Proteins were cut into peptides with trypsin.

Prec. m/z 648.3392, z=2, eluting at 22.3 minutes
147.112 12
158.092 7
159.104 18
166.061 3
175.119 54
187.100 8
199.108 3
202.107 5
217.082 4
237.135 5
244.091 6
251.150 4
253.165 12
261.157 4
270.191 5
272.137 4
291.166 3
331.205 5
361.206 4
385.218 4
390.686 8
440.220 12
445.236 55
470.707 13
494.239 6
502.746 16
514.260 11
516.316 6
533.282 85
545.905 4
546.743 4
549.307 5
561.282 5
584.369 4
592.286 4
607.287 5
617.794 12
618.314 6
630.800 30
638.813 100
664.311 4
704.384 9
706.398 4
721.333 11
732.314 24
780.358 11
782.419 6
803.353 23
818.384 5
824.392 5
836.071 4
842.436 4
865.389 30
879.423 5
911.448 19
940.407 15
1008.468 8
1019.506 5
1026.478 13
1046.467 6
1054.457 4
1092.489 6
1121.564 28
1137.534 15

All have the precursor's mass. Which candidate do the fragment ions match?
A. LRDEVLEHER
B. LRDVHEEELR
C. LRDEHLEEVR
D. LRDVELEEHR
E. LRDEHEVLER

E
Matched fragment ions of the b and y series: 9 for A, 10 for B, 9 for C, 7 for D and 14 for E.

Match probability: 99%
Explained peaks: 158.092 y1-NH3, 175.119 y1, 253.165 b2-NH3, 270.191 b2, 385.218 b3, 390.686 b6^2, 440.220 b7^2, 514.260 b4, 516.316 y4, 561.282 b9^2, 780.358 b6, 782.419 y6, 879.423 b7, 911.448 y7, 1008.468 y8-H2O, 1026.478 y8, 1121.564 b9